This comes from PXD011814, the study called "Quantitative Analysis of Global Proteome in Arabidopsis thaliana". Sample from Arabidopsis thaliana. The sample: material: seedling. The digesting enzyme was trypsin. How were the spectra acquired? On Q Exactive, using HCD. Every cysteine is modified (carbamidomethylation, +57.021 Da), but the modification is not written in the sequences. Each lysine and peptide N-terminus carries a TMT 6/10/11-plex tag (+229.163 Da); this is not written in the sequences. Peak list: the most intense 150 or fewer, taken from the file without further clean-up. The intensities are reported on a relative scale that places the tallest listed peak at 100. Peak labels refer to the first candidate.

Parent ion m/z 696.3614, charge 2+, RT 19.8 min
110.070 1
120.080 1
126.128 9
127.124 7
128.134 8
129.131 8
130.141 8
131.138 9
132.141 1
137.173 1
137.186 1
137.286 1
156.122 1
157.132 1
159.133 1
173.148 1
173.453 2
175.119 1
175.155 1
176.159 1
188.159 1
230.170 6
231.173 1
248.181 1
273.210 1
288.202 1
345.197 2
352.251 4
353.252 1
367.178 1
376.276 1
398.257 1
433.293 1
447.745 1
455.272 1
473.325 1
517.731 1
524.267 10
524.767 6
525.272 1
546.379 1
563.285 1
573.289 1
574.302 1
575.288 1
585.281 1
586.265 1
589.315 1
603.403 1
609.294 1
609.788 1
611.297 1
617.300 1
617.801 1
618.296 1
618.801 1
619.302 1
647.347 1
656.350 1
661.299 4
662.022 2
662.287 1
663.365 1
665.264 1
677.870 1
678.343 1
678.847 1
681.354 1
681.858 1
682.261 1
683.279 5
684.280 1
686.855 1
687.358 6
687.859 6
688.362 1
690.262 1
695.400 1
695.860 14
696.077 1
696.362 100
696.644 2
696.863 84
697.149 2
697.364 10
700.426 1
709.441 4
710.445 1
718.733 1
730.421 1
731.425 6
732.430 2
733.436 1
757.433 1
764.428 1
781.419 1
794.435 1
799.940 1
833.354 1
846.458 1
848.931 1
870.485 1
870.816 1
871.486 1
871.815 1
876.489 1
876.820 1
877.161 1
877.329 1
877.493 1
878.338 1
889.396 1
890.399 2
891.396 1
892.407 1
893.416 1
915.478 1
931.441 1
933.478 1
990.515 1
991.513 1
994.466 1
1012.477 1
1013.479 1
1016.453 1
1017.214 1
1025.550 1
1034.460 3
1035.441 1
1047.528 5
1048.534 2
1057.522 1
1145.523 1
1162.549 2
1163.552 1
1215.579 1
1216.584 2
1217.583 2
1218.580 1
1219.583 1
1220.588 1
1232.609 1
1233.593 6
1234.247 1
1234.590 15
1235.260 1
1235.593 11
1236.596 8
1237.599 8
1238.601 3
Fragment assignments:
- reporter ion, 126.128
- reporter ion, 127.124
- reporter ion, 128.134
- reporter ion, 129.131
- reporter ion, 130.141
- reporter ion, 131.138
- reporter ion isotope, 132.141
- tag ion, 230.170
- tag ion isotope, 231.173
- b1, 345.197
- y1, 376.276
- y2, 433.293
- y8^2, 524.267
- y8^2 isotope, 524.767
- y8^2 2nd isotope, 525.272
- y3, 546.379
- b5-18, 665.264
- b5, 683.279
- b5 isotope, 684.280
- parent-18^2, 687.358
- parent-18^2 isotope, 687.859
- parent-18^2 2nd isotope, 688.362
- parent^2, 696.362
- parent^2 isotope, 696.863
- parent^2 2nd isotope, 697.364
- y4, 709.441
- y4 isotope, 710.445
- y5, 846.458
- y6-18, 915.478
- y6, 933.478
- y7, 990.515
- y7 isotope, 991.513
- b8, 1016.453
- y8, 1047.528
- y8 isotope, 1048.534
Potential peptides: {"DGGSDYLGK plus a sodium ion in place of a proton (+21.982 Da), site not determined": "90%"}
Observed mass: 1390.708 Da